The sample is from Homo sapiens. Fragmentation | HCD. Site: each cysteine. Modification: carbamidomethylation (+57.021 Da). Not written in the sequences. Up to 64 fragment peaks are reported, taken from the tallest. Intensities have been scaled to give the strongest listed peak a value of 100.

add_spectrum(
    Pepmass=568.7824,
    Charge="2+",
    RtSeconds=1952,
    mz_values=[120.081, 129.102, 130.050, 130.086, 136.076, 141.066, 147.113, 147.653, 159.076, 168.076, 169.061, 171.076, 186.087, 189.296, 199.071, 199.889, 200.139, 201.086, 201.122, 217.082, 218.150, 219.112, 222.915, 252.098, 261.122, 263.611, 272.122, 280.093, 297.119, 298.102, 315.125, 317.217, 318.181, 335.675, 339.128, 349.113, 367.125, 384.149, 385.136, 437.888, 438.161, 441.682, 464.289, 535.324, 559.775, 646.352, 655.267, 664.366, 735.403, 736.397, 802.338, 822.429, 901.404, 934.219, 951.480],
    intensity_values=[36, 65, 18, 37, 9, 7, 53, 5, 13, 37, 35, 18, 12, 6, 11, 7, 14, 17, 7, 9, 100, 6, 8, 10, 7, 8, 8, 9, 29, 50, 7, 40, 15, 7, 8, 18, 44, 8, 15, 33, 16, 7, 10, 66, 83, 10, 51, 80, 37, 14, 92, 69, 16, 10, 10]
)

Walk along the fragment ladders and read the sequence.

Taking the precursor at m/z 568.7824 with its charge of 2+, we get a neutral mass of 1135.550 Da.

y ions read from the C-terminal end; the starting point is water plus a proton (19.018):
y1 147.113: +128.095 = K
y2 218.150: +71.037 = A
y3 317.217: +99.067 = V
y4 464.289: +147.072 = F
y5 535.324: +71.035 = A
y6 664.366: +129.042 = E
y7 735.403: +71.037 = A
y8 822.429: +87.026 = S
y9 951.480: +129.051 = E
Last y -> MH+ (whole peptide): 185.08 = a gap that fits A + N, or G + Q (order open)

These steps get as far as <gap 185.08>ESAEAFVAK, leaving the gaps open.

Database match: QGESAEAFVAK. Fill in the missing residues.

- QG: calculated 185.080, observed 185.08
Its calculated mass is 1135.551 Da, and the precursor gives 1135.550.

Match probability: 0.99
Peak labels:
120.081: imm F
129.102: y(1)-H2O
130.086: y(1)-NH3
141.066: int(SA-H2O)
147.113: y(1)
159.076: int(SA)
168.076: b(2)-H2O
169.061: b(2)-NH3
186.087: b(2)
199.071: int(ES-H2O)
200.139: y(2)-H2O
201.086: int(AE)
201.122: y(2)-NH3
217.082: int(ES)
218.150: y(2)
219.112: int(AF)
272.122: int(AEA)
297.119: b(3)-H2O
298.102: b(3)-NH3
317.217: y(3)
318.181: int(AFV)
384.149: b(4)-H2O
385.136: b(4)-NH3
464.289: y(4)
535.324: y(5)
559.775: precursor-H2O 2+
646.352: y(6)-H2O
655.267: b(7)-H2O
664.366: y(6)
735.403: y(7)
802.338: b(8)-H2O
822.429: y(8)
901.404: b(9)-H2O
951.480: y(9)